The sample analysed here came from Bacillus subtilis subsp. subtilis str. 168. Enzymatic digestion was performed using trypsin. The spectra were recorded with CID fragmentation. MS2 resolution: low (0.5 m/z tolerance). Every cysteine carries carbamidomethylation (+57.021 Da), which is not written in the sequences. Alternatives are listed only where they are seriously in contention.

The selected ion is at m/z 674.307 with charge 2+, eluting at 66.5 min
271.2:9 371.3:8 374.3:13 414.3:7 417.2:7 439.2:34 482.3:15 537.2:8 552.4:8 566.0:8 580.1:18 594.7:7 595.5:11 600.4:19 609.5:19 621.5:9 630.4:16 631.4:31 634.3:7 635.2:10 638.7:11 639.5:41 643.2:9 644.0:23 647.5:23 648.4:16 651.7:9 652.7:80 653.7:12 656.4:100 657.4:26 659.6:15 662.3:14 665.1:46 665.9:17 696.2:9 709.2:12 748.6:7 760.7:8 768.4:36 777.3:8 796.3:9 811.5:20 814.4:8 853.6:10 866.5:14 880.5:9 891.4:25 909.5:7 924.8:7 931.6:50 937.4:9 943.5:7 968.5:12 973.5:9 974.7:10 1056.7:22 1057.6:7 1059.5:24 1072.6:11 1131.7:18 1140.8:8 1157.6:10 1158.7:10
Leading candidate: [+43.0058]-SSAQYESLYEK (0.85)
Mods: carbamylation on the N-terminus; Chemical formula: C58H86N14O23; Monoisotopic mass: 1346.5990 Da; Backbone bonds with an ion: 9 of 10; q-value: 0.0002; Measured neutral mass: 1346.599 Da; Order taken from the database: E10-K11
Peak labels:
- b3-H2O+, 271.2
- b4+, 417.2
- y3+, 439.2
- y4+, 552.4
- y9++, 566.0
- b5+, 580.1
- y10++, 609.5
- y5+, 639.5
- precursor-H2O++, 665.1
- b6+, 709.2
- y6+, 768.4
- b7+, 796.3
- b8-H2O+, 891.4
- b8+, 909.5
- y7+, 931.6
- y8+, 1059.5
- b9+, 1072.6